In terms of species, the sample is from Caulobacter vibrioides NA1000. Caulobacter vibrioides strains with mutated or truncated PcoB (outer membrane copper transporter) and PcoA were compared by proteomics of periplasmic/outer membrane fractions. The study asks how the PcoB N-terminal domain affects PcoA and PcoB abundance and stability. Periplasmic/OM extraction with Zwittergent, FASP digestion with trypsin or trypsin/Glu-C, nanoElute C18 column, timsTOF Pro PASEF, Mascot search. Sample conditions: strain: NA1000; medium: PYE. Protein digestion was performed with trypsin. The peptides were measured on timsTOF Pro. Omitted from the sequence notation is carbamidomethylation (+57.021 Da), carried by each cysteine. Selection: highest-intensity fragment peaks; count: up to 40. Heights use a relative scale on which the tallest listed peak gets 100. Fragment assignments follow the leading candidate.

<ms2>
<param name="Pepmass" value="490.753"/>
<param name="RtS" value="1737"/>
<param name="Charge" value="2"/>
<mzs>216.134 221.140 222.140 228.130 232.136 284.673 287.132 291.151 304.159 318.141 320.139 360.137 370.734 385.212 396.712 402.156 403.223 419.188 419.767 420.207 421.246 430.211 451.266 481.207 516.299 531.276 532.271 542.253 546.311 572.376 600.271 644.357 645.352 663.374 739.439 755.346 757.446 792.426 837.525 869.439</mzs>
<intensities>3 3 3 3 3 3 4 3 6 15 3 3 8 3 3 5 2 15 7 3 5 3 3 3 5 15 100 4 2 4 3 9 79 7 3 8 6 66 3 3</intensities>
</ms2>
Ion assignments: y4 532.271, y5 645.352, y6 792.426, b3-H2O 318.141, y3 419.188, y2 304.159, y3-NH3 402.156, y2-NH3 287.132, y6++ 396.712
Best candidate: STFLIDRE (0.99)
Modifications: none
Calculated mass: 979.4975 Da
Matched intensity: 69%
Bonds covered: 5 of 7
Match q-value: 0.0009
Organism: Caulobacter vibrioides
Precursor neutral mass: 979.491 Da
Order not fixed by the main ion series: S1-T2, R7-E8